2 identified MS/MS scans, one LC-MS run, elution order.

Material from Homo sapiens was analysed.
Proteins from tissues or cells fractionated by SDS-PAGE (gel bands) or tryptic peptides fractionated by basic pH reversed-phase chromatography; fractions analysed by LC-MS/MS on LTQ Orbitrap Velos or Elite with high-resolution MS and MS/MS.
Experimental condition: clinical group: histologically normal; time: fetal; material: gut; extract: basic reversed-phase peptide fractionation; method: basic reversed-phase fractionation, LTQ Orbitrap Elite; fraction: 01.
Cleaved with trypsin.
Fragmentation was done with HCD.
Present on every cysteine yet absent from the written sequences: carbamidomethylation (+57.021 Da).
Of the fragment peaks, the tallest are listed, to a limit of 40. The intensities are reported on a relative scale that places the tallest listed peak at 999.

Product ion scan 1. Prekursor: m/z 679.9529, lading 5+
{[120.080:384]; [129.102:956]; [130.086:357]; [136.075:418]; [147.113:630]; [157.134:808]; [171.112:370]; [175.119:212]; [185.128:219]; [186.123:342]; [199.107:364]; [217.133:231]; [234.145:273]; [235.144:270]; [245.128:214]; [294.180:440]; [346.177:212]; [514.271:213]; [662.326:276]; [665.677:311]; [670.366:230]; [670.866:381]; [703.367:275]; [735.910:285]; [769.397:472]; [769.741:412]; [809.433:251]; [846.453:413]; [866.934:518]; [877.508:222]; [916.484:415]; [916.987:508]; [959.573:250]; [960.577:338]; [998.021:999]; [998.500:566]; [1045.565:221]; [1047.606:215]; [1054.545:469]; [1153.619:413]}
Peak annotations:
| m/z | ion |
|---|---|
| 147.113 | y1 +K |
| 234.145 | y2 +S |
| 809.433 | y13++ |
| 866.934 | y14++ +D |
| 916.484 | y15++ +V |
| 665.677 | y16+++ +Y |
| 1054.545 | y17++ +I |
| 703.367 | y17+++ |
| 769.397 | y19+++ +PT |
| 185.128 | b2 +AL |
| 846.453 | b8 |
| 129.102 | y1-H2O |
| 130.086 | y1-NH3 |
| 514.271 | b5-H2O |
| 157.134 | a2 |
| 171.112 | int PT-CO |
| 186.123 | int GK |
| 199.107 | int PT |
| 217.133 | int PF-CO |
| 245.128 | int PF |
| 346.177 | int FPT |
| 120.080 | F immonium |
| 136.075 | Y immonium |
| 916.987 | y15++ isotope |
Peptide call: ALM[Oxidation]TVGKEPFPTIYVDSQKENERWNVISK [very likely, 90%]
Modified residues: oxidation on M3
Order taken from the database: A1-L2, M3-E8, P9-F10, P11-T12, S17-I27

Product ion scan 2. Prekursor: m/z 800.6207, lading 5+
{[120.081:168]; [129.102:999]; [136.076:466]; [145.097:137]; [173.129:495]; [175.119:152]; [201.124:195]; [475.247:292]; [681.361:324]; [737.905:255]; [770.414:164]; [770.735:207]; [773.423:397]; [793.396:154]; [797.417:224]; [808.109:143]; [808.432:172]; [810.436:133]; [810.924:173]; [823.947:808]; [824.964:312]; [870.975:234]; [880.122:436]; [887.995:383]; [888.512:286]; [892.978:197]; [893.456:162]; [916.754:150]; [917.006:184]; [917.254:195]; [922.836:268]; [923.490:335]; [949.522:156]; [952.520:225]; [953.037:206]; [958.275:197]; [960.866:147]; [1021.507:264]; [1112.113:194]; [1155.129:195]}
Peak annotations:
| m/z | ion |
|---|---|
| 175.119 | y1 +R |
| 793.396 | y7 |
| 475.247 | y8++ +R |
| 737.905 | y13++ |
| 773.423 | y14++ +A |
| 823.947 | y15++ +T |
| 887.995 | y16++ +K |
| 952.520 | y17++ +E |
| 770.414 | y21+++ |
| 808.109 | y22+++ +L |
| 922.836 | y25+++ +KSE |
| 681.361 | b12++ |
| 880.122 | b24+++ |
| 145.097 | a2 |
| 173.129 | int LS-CO |
| 201.124 | int LS |
| 120.081 | F immonium |
| 136.076 | Y immonium |
Peptide call: ATYGKELEEVLKSELSGNFEKTALALLDRPSEYAAR [very likely, 90%]
Modified residues: none
Order taken from the database: A1-L11, S13-E14, S16-F19, A25-D28, P30-A35